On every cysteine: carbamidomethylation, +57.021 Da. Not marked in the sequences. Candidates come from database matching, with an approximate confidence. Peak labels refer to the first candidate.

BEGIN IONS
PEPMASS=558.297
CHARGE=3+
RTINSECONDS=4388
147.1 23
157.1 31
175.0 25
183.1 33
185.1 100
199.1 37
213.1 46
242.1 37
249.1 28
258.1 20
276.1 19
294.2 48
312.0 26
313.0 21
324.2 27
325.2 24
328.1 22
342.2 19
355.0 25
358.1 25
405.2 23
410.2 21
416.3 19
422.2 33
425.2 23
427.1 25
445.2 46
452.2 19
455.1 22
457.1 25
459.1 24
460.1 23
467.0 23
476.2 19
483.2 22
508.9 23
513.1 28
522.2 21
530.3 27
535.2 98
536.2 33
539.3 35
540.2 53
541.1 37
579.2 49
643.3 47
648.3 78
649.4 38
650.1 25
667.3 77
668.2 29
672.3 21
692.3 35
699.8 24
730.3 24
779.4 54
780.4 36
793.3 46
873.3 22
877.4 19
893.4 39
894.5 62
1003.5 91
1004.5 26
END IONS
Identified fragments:
y1+	147.1
a2+	157.1
b2+	185.1
y2+	294.2
y3-NH3+	405.2
b4+	410.2
y3+	422.2
b9++	513.1
b5-NH3+	522.2
y4+	535.2
y4+ isotope	536.2
b5+	539.3
y5+	648.3
y5+ isotope	649.4
b6+	667.3
b6+ isotope	668.2
y6+	779.4
y13++	793.3
b8-NH3+	877.4
y7+	893.4
b8+	894.5
Best match: SPPQEQINMLLQFK
Posterior probability: 99%
PTMs: none
Molecular formula: C75H121N19O22S
Backbone bonds with an ion: 12 of 13
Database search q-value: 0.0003
From protein: Ryanodine receptor 1 (RYR1, P21817)
Position in protein: 2000-2013
Precursor neutral mass: 1671.869 Da

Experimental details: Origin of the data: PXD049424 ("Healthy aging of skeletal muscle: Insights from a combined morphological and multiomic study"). The biological material was derived from Homo sapiens. The sample: material: skeletal muscle biopsy; clinical group: healthy (no neuromuscular disorder); extract: whole tissue protein lysate, tryptic digest. The proteins were cleaved with trypsin. Spectra from Orbitrap Fusion Lumos, fragmentation method HCD. The fragment scans are low resolution (about ±0.5 m/z).